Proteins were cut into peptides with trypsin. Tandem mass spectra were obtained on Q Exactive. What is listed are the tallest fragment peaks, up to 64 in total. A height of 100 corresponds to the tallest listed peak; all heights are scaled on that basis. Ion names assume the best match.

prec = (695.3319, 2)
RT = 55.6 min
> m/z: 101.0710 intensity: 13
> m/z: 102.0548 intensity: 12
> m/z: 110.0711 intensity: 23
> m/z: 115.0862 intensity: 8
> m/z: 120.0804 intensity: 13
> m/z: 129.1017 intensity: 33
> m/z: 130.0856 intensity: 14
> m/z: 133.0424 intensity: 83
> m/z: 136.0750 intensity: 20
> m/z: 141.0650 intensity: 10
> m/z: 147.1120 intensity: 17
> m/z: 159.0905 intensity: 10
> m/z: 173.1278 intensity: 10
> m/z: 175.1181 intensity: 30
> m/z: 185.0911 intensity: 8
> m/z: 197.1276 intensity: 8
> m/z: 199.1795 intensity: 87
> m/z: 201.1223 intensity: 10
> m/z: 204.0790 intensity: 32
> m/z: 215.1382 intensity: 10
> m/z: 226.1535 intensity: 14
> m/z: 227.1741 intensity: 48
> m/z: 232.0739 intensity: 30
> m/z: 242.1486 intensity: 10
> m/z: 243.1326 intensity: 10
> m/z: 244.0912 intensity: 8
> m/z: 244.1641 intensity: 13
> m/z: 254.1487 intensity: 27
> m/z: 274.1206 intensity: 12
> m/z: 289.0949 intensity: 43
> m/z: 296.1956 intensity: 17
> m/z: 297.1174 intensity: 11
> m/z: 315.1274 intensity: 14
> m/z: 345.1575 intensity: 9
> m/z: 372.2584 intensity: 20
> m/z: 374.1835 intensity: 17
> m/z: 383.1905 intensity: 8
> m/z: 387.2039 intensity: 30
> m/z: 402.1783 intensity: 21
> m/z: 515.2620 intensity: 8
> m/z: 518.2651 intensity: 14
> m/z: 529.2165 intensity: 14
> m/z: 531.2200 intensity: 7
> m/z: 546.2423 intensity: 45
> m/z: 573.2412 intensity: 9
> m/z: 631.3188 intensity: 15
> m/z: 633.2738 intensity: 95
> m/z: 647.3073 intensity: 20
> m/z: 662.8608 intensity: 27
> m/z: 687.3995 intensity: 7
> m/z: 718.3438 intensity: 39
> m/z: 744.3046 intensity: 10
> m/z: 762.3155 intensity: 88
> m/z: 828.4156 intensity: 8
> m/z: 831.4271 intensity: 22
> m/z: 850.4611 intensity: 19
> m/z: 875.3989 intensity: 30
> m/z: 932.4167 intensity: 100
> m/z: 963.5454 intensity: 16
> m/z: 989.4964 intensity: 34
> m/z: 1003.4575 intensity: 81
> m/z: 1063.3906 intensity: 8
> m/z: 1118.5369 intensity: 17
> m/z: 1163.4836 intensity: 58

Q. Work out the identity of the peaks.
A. 175.12 = y1 +R, 546.24 = y4 +PNC[+57.0215], 633.27 = y5 +S, 762.32 = y6 +E, 875.40 = y7 +L, 932.42 = y8 +G, 1003.46 = y9 +A, 1163.48 = y10 +C[+57.0215], 227.17 = b2 +LL, 387.20 = b3 +C[+57.0215], 515.26 = b5 +AG, 529.22 = y4-NH3, 744.30 = y6-H2O, 573.24 = y10-H2O^2, 199.18 = a2, 185.09 = SP internal, 204.08 = C[+57.0215]A-CO internal, 215.14 = LE-CO internal, 232.07 = C[+57.0215]A internal, 242.15 = AGL internal, 243.13 = LE internal, 274.12 = LC[+57.0215] internal, 289.09 = C[+57.0215]AG internal, 345.16 = LC[+57.0215]A internal, 402.18 = LC[+57.0215]AG internal, 102.05 = immonium E, 133.04 = immonium C(cam)

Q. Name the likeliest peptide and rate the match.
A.
* LLC[+57.0215]AGLESPNC[+57.0215]R (0.99)
Likely also present: ENALLYSDIPKK [z=2] - 147.11 = y1, 244.09 = b2, 315.13 = b3, 372.26 = y3, 687.40 = y6, 850.46 = y7, 963.55 = y8